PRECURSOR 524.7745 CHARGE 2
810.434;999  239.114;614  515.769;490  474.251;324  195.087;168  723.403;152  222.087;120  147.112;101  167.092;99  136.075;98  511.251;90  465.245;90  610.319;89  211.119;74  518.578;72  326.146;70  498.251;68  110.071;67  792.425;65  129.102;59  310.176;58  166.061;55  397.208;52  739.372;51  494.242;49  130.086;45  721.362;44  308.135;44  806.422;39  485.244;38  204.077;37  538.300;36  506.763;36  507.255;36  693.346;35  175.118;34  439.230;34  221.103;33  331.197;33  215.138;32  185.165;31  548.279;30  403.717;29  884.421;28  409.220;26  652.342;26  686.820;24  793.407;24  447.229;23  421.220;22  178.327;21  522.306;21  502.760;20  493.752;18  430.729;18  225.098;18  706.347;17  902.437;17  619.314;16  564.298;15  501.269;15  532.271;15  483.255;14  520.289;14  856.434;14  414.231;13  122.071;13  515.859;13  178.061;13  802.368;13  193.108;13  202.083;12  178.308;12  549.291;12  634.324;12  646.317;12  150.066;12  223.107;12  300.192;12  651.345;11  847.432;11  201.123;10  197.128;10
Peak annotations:
m/z 110.071: imm(H)
m/z 129.102: y1-H2O
m/z 130.086: y1-NH3
m/z 136.075: imm(Y)
m/z 147.112: y1
m/z 201.123: int. SL
m/z 202.083: int. NS
m/z 211.119: a2
m/z 221.103: b2-H2O
m/z 225.098: int. HS
m/z 239.114: b2
m/z 300.192: int. SLV
m/z 308.135: b3-H2O
m/z 310.176: y2
m/z 326.146: b3
m/z 397.208: y3
m/z 421.220: b4-H2O
m/z 439.230: b4
m/z 465.245: y8-H2O^2
m/z 474.251: y8^2
m/z 511.251: y4
m/z 515.769: parent-H2O^2
m/z 520.289: b5-H2O
m/z 538.300: b5
m/z 610.319: y5
m/z 634.324: b6-H2O
m/z 652.342: b6
m/z 721.362: b7-H2O
m/z 723.403: y6
m/z 739.372: b7
m/z 792.425: y7-H2O
m/z 793.407: y7-NH3
m/z 810.434: y7
m/z 884.421: b8-H2O
m/z 902.437: b8
What it could be: {"THSLVNSYK": "99%"}
Formula: C46H73N13O15; Error: -0.4 ppm; Intensity explained: 73%; Termini: one end was not made by the enzyme; Stretches of unproven order: none

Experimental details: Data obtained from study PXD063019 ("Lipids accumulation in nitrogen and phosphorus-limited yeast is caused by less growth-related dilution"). Organisms in this study: Yarrowia lipolytica and Rhodotorula toruloides. Recorded for this sample: strain: IFO0880; material: cells; method: label-free data-dependent acquisition, Orbitrap Fusion Lumos. Protein cleavage by trypsin. The experiment used HCD for fragmentation.